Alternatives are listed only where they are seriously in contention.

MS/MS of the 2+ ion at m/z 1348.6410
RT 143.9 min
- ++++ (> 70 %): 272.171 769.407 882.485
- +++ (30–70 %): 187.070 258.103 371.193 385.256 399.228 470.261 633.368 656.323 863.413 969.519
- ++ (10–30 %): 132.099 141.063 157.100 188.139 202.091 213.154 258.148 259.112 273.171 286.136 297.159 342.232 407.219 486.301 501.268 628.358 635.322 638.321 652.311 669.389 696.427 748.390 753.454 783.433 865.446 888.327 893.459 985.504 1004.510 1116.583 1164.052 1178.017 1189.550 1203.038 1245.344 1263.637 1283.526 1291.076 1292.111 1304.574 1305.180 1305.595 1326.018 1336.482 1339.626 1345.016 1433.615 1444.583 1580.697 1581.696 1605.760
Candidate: GEALVGELISFFEDYYDDFTIRP
Posterior probability: 99%
Lower-ranked matches: none found
Modifications: none
Calculated mass: 2695.2694 Da
Error: -0.7 ppm
Share of listed intensity explained: 57%
Bond coverage: 18 of 22
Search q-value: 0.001
Observed mass: 2695.267 Da
Termini: one end was not made by the enzyme
Annotated peaks:
y2	272.171
y3	385.256
y4	486.301
y5	633.368
y6	748.390
y7	863.413
y9	1189.550
y10	1304.574
y11	1433.615
y12	1580.697
b2	187.070
b3	258.103
b4	371.193
b5	470.261
b7	656.323
b8	769.407
b9	882.485
b10	969.519
b11	1116.583
b12	1263.637
b7-H2O	638.321
prec-H2O^2	1339.626
y12+i	1581.696

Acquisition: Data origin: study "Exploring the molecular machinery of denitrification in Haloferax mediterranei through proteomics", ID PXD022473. Taxon: Haloferax mediterranei ATCC 33500. Membrane pellet solubilised with Triton X-100, enriched by DEAE-Sepharose then Q-Sepharose; TCA precipitation, reduction, alkylation, trypsin in-solution digestion, C18 desalting; Agilent 1290 LC with AdvanceBio peptide mapping column, 6550 QTOF, positive ESI, Auto MS/MS top 20. Proteins were subjected to digestion with trypsin. The fragmentation method was CID.